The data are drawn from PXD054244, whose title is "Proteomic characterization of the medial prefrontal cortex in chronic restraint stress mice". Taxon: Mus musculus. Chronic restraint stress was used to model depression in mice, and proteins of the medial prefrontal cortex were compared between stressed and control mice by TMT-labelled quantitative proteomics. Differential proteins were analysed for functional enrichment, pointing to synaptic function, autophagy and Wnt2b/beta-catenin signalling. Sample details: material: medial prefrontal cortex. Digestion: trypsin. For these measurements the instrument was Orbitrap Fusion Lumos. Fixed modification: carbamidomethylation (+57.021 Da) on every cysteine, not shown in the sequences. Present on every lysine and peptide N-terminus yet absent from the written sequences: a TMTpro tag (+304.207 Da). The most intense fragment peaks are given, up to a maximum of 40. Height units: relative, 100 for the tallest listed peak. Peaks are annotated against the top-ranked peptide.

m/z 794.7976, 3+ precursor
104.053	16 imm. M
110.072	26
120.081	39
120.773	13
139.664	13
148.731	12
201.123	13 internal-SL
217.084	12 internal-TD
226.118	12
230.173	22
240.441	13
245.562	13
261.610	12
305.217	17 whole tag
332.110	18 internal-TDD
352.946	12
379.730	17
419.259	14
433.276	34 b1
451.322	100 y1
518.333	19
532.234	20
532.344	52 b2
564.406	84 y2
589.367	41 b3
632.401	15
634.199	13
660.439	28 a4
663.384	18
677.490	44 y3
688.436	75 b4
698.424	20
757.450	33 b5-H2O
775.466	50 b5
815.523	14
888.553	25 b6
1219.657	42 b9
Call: QVGVSLTDDLMNQLLK
Estimated probability: 99%
Runners-up: n/a
Mass error: +9.4 ppm
Intensity explained: 67%
Cleavages seen: 10 of 15
Source protein: FAST kinase domain-containing protein 5, mitochondrial (Fastkd5, Q7TMV3)
Residues: 619-634
Precursor neutral mass: 2381.371 Da